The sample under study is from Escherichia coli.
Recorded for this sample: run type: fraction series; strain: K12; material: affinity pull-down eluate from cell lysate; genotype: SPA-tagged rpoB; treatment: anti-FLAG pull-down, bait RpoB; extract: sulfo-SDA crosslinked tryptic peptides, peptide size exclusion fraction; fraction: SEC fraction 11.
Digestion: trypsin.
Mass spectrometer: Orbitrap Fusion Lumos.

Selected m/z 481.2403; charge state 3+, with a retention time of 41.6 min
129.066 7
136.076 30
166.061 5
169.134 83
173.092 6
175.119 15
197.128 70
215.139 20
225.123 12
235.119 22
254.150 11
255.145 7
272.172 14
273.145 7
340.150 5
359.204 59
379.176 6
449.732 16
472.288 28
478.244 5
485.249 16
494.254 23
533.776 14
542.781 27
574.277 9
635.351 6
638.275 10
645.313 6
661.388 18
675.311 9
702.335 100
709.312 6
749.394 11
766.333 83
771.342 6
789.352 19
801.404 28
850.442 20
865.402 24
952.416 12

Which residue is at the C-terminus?
R = arginine.

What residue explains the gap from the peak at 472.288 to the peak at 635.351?
The gap amounts to 163.063; the matching residue is tyrosine (Y) at residue mass 163.063.

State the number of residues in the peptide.
Its length is 12 residues.

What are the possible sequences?
EIDPHTNYLSPR (near certain, 99%)

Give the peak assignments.
136.076 -> imm Y, 175.119 -> y1, 215.139 -> a2, 225.123 -> b2-H2O, 255.145 -> y2-NH3, 272.172 -> y2, 340.150 -> b3-H2O, 359.204 -> y3, 472.288 -> y4, 485.249 -> y8-H2O(2+), 494.254 -> y8(2+), 533.776 -> y9-H2O(2+), 542.781 -> y9(2+), 635.351 -> y5, 675.311 -> b6-H2O, 749.394 -> y6, 789.352 -> b7-H2O, 850.442 -> y7, 952.416 -> b8-H2O

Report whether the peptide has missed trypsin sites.
It has none.

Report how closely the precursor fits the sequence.
Taking 481.2405 as the calculated m/z, the error equals -0.5 ppm.

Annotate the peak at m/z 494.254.
You are looking at y8(2+) at m/z 494.254, which corresponds to the last 8 residues (HTNYLSPR), charge 2+.

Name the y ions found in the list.
y1, y2, y3, y4, y5, y6, y7, y8 and y9.